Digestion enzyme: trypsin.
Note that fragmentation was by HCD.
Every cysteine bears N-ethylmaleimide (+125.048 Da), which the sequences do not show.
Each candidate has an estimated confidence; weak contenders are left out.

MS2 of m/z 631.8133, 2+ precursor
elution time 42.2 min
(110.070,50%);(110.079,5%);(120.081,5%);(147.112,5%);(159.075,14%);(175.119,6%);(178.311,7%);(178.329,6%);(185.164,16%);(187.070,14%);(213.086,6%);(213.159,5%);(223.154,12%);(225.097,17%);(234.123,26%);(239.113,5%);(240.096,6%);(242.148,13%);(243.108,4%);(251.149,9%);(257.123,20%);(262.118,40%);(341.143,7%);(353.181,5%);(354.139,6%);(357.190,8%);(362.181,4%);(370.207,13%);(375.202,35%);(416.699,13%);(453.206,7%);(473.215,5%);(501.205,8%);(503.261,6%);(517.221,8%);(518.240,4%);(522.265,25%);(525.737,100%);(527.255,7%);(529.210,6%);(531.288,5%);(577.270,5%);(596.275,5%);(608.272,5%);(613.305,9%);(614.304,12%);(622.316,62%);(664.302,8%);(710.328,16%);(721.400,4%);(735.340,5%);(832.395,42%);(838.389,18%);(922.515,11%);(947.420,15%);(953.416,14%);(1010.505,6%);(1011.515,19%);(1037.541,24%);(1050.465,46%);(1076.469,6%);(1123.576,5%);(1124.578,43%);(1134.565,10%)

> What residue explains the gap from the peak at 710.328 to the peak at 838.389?
For a gap of 128.061, the match is glutamine (Q), with residue mass 128.059.

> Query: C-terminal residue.
Arginine (R).

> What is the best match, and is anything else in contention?
- VIPDQGMPSYR (99%)

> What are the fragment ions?
175.119	y1
185.164	a2
213.159	b2
341.143	int PDQ
517.221	y9-NH3^2
522.265	y4
525.737	y9^2
529.210	int PDQGM
710.328	y6
838.389	y7
953.416	y8
1050.465	y9

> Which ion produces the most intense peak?
Ion: y9^2. m/z: 525.737. Corresponds to the last 9 residues (PDQGMPSYR), charge 2+.

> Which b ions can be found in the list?
b2.